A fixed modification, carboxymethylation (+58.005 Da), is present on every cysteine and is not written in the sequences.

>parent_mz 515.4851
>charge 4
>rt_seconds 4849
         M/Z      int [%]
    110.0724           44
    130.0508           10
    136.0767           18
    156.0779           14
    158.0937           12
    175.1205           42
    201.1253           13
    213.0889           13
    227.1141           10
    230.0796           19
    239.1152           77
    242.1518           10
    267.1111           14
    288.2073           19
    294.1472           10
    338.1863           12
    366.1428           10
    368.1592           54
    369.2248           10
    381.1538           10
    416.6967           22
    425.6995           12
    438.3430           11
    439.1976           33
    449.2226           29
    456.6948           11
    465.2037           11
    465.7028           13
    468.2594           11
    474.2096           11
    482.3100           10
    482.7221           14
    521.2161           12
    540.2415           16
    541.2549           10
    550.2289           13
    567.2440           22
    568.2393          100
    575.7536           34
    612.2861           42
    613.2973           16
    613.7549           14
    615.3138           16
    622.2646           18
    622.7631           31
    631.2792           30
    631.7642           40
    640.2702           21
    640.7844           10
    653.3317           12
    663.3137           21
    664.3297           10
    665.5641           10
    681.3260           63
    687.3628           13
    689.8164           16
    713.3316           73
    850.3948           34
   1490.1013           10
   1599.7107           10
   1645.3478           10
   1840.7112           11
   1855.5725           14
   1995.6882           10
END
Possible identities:
  THEAEIVEGENHTYCIR, high
Modified residues: only the fixed ones
Calculated mass: 2057.9113 Da
Intensity explained: 69%
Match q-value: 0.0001
Precursor neutral mass: 2057.911 Da
Peak assignments:
b5+: 568.2393
b2+: 239.1152
y5+: 713.3316
b6+: 681.3260
b3+: 368.1592
immonium H: 110.0724
y1+: 175.1205
y4+: 612.2861
y10-NH3++: 631.7642
y9++: 575.7536
y6+: 850.3948
b4+: 439.1976
y10-H2O++: 631.2792
y3+: 449.2226
y9-NH3++: 567.2440
y6-H2O++: 416.6967
y10++: 640.2702
b6-H2O+: 663.3137
y2+: 288.2073
immonium Y: 136.0767
y11++: 689.8164
a5+: 540.2415
internal HE: 267.1111
y7++: 482.7221
b5-H2O+: 550.2289
y6++: 425.6995
y1-NH3+: 158.0937
a6+: 653.3317
y7-NH3++: 474.2096
internal ENH: 381.1538

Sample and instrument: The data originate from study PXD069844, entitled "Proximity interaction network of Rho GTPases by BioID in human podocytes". Organism: Homo sapiens. Sample details: material: immortalized podocytes, streptavidin pulldown; treatment: BioID bait Cdc42; genotype: nucleotide-free mutant. Digestion of the proteins employed trypsin. The instrument used was Orbitrap Fusion.